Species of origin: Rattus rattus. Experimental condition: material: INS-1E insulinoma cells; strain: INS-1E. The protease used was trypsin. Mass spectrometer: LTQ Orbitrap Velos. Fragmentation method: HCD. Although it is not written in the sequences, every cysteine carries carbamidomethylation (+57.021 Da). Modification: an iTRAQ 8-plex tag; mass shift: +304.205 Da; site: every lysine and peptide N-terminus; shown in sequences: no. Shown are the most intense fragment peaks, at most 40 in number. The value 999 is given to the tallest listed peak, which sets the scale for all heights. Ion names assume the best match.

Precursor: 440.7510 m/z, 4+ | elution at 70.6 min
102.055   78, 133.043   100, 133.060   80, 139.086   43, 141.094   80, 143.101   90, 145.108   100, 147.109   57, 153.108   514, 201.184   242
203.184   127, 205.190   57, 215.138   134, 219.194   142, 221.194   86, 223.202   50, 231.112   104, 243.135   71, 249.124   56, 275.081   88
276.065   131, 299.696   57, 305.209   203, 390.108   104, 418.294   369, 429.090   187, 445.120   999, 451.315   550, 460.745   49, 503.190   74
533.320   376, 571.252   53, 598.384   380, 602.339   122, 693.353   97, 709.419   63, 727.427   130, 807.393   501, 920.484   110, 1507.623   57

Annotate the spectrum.
mz,ion
451.315,y1
598.384,y2
299.696,y2^2
727.427,y3
418.294,b1
533.320,b2
693.353,b3
807.393,b4
920.484,b5
709.419,y3-H2O
390.108,int. DCN
503.190,int. DCNL
102.055,imm(E)
133.043,imm(C(cam))
305.209,tag ion

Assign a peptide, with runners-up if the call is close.
IDCNLLEFK
Reliability: very strong
Competing matches: none found

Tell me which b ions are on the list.
b1, b2, b3, b4 and b5.

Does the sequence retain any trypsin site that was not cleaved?
None present.

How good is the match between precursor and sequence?
The theoretical m/z is 440.7523, which gives an error of -2.9 ppm.